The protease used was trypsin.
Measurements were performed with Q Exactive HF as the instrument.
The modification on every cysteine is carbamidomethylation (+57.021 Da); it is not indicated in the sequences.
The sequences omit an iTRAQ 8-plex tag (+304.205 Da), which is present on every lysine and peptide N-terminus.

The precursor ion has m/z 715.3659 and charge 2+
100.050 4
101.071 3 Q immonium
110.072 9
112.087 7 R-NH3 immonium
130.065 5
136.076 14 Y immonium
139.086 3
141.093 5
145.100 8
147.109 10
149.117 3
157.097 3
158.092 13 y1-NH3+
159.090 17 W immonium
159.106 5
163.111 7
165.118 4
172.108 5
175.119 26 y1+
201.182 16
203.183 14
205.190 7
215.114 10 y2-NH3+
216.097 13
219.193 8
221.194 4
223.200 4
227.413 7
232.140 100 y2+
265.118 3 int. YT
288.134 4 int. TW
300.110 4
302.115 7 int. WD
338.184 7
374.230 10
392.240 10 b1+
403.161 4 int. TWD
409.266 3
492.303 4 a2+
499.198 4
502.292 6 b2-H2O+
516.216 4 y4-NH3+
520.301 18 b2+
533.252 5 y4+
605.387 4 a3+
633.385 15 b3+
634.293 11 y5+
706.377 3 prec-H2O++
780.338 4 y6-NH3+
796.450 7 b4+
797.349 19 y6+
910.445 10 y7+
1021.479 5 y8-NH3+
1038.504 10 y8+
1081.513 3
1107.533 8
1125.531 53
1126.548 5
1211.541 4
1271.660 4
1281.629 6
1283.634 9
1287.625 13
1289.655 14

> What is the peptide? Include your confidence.
  SQIYTWDGR (99%)